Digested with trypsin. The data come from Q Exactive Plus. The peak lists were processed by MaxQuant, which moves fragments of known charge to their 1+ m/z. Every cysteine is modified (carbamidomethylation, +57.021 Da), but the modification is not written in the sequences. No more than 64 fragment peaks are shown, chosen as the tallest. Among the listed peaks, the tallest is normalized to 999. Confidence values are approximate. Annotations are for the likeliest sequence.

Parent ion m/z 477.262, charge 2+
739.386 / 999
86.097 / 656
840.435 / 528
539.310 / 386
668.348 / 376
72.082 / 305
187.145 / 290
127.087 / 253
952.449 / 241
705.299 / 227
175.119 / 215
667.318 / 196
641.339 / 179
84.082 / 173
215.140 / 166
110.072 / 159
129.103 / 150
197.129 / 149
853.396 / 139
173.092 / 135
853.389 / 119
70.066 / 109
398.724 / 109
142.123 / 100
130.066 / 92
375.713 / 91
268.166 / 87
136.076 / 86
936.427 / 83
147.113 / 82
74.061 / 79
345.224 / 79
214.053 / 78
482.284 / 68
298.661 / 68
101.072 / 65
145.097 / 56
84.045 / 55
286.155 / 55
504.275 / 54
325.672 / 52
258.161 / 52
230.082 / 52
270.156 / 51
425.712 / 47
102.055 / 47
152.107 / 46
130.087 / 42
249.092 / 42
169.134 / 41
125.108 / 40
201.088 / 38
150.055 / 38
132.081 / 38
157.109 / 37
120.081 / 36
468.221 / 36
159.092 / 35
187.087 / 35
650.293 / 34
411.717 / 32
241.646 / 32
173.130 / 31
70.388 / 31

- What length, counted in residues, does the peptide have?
  The peptide is 9 residues long.

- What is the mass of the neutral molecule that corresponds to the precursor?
  952.509 Da, i.e. (m/z − 1.00728) × 2.

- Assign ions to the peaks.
  m/z 175.119: y1 +R
m/z 345.224: y3 +AV
m/z 482.284: y4 +H
m/z 241.646: y4^2
m/z 539.310: y5 +G
m/z 270.156: y5^2
m/z 668.348: y6 +E
m/z 739.386: y7 +A
m/z 840.435: y8 +T
m/z 215.140: b2 +LT
m/z 157.109: y1-18
m/z 325.672: y6-18^2
m/z 411.717: y8-18^2
m/z 197.129: b2-18
m/z 268.166: b3-18
m/z 187.145: a2
m/z 145.097: internal-TA-28
m/z 173.092: internal-TA
m/z 201.088: internal-AE
m/z 72.082: Imm-V
m/z 74.061: Imm-T
m/z 84.045: Imm-E-18
m/z 86.097: Imm-L/I
m/z 102.055: Imm-E
m/z 110.072: Imm-H

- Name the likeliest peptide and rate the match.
  LTAEGHAVR
Confidence in the match: 0.99
Close rivals: -

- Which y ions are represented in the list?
  y1, y3, y4, y5, y6, y7 and y8.

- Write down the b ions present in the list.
  b2.